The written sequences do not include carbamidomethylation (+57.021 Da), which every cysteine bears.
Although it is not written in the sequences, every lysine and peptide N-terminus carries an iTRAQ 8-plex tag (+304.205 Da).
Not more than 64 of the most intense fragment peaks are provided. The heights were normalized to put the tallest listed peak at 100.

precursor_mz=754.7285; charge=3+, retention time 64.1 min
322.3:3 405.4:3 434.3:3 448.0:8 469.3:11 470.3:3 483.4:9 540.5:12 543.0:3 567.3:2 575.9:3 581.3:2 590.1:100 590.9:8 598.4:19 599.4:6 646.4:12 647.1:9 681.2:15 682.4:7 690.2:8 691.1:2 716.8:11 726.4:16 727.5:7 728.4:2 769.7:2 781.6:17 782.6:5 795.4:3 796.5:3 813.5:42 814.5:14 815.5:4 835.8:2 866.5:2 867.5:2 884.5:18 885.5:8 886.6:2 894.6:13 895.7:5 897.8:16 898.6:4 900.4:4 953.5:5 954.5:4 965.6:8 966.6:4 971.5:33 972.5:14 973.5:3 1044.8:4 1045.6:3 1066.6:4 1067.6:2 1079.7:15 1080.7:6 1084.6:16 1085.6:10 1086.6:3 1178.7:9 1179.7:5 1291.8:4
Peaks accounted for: {"y2": 322.3, "y3": 469.3, "y4": 598.4, "y5": 726.4, "y6": 813.5, "y7": 884.5, "y8": 971.5, "y9": 1084.6, "y9++": 543.0, "b1": 434.3, "b4": 781.6, "b5": 894.6, "b5++": 448.0, "b6": 965.6, "b6++": 483.4, "b7": 1079.7, "b7++": 540.5, "b8": 1178.7, "b8++": 590.1, "b9": 1291.8, "b9++": 646.4, "b10++": 690.2, "b14++": 897.8, "b16++": 1044.8, "y6-H2O": 795.4, "y6-NH3": 796.5, "y7-H2O": 866.5, "y7-NH3": 867.5, "y8-H2O": 953.5, "y9-H2O": 1066.6, "b10-H2O++": 681.2, "b11-H2O++": 716.8, "y3 isotope": 470.3, "y4 isotope": 599.4, "y5 isotope": 727.5, "b4 isotope": 782.6, "y6 isotope": 814.5, "y7 isotope": 885.5, "b5 isotope": 895.7, "b6 isotope": 966.6, "y8 isotope": 972.5, "b7 isotope": 1080.7, "y9 isotope": 1085.6, "b8 isotope": 1179.7}
Sequence: ETFVIANVLSASQEFM(+15.99)R, probability 99%
Formula: C93[13C]7H160N25[15N]O31S
Precursor error: -1.4 ppm
Intensity explained: 88%
Backbone bonds with an ion: 14 of 16
Observed mass: 2261.164 Da
Residues the ladder does not order: T2-V4

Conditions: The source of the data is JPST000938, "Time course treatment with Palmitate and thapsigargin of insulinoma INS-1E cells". Species sampled: Rattus rattus. Sample conditions: material: INS-1E insulinoma cells; strain: INS-1E. Cleavage enzyme: trypsin. The measurements used LTQ Orbitrap Velos as the mass spectrometer and CID for fragmentation. Fragments were measured at unit resolution, so match them within 0.5 m/z.